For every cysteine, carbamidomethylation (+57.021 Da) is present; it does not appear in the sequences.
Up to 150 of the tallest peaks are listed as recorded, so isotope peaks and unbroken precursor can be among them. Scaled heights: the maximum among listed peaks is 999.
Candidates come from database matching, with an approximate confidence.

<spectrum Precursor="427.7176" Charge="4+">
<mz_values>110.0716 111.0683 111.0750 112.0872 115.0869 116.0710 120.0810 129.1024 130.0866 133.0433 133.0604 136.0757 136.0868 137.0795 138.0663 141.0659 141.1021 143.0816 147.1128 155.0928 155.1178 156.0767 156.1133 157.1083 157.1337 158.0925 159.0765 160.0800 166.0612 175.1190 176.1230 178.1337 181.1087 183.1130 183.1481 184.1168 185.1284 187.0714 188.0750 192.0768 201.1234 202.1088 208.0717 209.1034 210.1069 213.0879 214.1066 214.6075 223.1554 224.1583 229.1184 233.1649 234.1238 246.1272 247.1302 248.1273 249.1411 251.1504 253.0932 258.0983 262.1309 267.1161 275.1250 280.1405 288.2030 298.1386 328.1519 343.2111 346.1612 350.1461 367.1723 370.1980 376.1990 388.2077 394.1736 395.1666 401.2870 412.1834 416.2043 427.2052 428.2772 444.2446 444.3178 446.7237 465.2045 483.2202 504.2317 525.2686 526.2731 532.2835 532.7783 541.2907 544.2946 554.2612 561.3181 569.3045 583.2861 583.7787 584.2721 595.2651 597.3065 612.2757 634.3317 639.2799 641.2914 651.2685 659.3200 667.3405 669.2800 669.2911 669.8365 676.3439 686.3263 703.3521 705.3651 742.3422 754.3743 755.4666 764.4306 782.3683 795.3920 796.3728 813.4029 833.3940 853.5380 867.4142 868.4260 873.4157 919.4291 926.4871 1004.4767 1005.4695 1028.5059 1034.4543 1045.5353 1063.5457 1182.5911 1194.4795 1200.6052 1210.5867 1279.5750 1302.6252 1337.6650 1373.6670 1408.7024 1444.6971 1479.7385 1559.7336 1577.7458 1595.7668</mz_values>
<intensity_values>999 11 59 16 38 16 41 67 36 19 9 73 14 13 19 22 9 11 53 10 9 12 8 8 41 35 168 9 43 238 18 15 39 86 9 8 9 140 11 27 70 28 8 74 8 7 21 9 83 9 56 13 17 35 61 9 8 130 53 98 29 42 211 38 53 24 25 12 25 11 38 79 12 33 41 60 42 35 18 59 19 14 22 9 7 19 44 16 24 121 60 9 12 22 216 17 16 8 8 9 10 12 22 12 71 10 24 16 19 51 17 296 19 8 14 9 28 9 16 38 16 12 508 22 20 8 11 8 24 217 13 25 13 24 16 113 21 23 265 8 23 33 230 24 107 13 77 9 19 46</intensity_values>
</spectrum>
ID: LDAAHHHLHDCLLR (confidence 99%)
Modified residues: only the fixed ones
Monoisotopic mass: 1706.8423 Da
Mass error: -0.6 ppm
Bond coverage: 12 of 13
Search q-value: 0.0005
Order not fixed by the main ion series: L1-D2
Interpreted peaks: 110.0716: imm(H) | 813.4029: y6 | 676.3439: y5 | 1200.6052: y9 | 175.1190: y1 | 1337.6650: y10 | 926.4871: y7 | 561.3181: y4 | 275.1250: internal HH | 159.0765: internal DA-CO | 187.0714: internal DA | 251.1504: internal HL | 1063.5457: y8 | 1408.7024: y11 | 223.1554: internal HL-CO | 1479.7385: y12 | 209.1034: internal AH | 201.1234: a2 | 247.1302: internal HH-CO | 395.1666: internal DAAH | 111.0750: imm(H) 13C | 229.1184: b2 | 288.2030: y2 | 253.0932: internal HD | 401.2870: y3 | 181.1087: internal AH-CO | 280.1405: internal AAH | 115.0869: internal AA-CO | 782.3683: b7 | 158.0925: y1-NH3 | 412.1834: internal HHH | 388.2077: internal HHL | 754.3743: a7 | 346.1612: internal AHH | 659.3200: y5-NH3 | 1182.5911: y9-H2O | 133.0433: imm(C(cam)) | 1577.7458: y13-NH3 | 483.2202: internal AHHH | 176.1230: y1 13C | 112.0872: imm(R-NH3) | 525.2686: internal HHHL | 795.3920: y6-H2O | 1045.5353: y8-H2O | 544.2946: y4-NH3 | 796.3728: y6-NH3 | 188.0750: internal DA 13C | 143.0816: internal AA | 224.1583: internal HL-CO 13C | 160.0800: internal DA-CO 13C | 157.1083: y1-H2O | 210.1069: internal AH 13C

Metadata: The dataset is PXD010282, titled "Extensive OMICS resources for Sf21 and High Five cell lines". Organisms in this study: Spodoptera frugiperda and Trichoplusia ni. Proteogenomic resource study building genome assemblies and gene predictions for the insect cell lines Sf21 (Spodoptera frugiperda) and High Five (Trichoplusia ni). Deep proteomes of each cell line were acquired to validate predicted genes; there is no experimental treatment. Experimental condition: strain: Sf21; material: cells; extract: tryptic peptides, high pH reversed-phase prefractionated; method: MaxQuant Andromeda peak list, HCD FTMS. Peptides were produced with trypsin as the protease. The peak lists were processed by MaxQuant, which moves fragments of known charge to their 1+ m/z.